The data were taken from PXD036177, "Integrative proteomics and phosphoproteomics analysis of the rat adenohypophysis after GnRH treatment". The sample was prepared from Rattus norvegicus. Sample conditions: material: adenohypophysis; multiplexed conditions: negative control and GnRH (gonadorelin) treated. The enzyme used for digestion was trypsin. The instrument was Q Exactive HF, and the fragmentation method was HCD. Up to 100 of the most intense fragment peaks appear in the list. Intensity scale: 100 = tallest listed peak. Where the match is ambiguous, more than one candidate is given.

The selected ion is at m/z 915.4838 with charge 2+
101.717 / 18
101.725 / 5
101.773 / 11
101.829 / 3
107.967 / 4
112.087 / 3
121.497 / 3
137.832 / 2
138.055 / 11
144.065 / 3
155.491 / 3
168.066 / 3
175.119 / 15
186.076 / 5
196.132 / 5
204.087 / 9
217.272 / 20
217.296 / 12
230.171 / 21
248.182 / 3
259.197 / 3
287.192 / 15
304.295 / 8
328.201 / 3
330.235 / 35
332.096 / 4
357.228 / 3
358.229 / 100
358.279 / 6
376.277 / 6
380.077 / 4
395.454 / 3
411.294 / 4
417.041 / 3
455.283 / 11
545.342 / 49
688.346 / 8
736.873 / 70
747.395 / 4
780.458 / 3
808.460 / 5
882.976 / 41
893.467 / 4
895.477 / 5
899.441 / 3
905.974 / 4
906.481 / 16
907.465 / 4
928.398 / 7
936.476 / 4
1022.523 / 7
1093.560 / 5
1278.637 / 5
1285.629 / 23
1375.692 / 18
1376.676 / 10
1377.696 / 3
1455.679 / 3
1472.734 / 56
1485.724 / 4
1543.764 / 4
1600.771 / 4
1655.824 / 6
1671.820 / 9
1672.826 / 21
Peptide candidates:
  [+229.1629]-GAPPGQASSTSDLSGIR (99%)
Calculated monoisotopic mass: 1828.9482 Da; Precursor error: +2.7 ppm; Explained intensity: 64%; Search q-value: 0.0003; Neutral mass: 1828.953 Da
Peak identities: 112.09 = imm. R-NH3, 175.12 = y1, 230.17 = intact tag, 259.20 = a1, 287.19 = b1, 328.20 = y3-NH3, 330.24 = a2, 358.23 = b2, 455.28 = b3, 545.34 = y5, 688.35 = y14^2+, 736.87 = y15^2+, 747.40 = y7, 780.46 = a7, 808.46 = b7, 895.48 = b8, 906.48 = prec-H2O^2+, 1022.52 = y10, 1093.56 = y11, 1278.64 = y13, 1285.63 = b12, 1375.69 = y14, 1455.68 = y15-NH3, 1472.73 = y15, 1485.72 = b14, 1543.76 = y16, 1655.82 = b16